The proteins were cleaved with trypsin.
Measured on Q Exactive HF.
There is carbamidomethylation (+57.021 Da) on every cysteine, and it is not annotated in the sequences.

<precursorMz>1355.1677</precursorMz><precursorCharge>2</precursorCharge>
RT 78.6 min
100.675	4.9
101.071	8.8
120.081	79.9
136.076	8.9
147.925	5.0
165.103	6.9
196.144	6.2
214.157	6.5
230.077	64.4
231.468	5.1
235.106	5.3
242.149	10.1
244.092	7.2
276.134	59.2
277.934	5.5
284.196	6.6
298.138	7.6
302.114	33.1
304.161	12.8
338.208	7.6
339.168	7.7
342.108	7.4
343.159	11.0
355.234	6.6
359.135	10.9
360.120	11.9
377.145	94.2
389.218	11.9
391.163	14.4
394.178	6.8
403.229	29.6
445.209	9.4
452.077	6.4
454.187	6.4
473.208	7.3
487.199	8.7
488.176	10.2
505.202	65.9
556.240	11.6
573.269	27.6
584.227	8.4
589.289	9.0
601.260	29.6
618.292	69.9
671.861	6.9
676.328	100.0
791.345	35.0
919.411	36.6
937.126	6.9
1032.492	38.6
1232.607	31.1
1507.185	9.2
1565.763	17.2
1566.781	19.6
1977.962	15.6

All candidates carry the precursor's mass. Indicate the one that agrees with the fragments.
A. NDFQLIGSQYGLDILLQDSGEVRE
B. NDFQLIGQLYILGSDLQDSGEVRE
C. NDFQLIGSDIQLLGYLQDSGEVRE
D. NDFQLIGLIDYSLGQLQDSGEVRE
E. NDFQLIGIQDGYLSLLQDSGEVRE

Selected: E, NDFQLIGIQDGYLSLLQDSGEVRE.

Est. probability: 0.99
Peak labels:
imm(Q) 101.07
imm(F) 120.08
imm(Y) 136.08
int(QL-CO) 214.16
b2 230.08
int(QL) 242.15
int(QD) 244.09
int(FQ) 276.13
int(LIG) 284.20
y2 304.16
int(QLI) 355.23
b3-H2O 359.14
b3-NH3 360.12
b3 377.15
int(FQL) 389.22
int(DFQ) 391.16
y3 403.23
b4-NH3 488.18
b4 505.20
y5 589.29
b5-NH3 601.26
b5 618.29
y6 676.33
y7 791.35
y8 919.41
y9 1032.49
y11 1232.61
y14 1565.76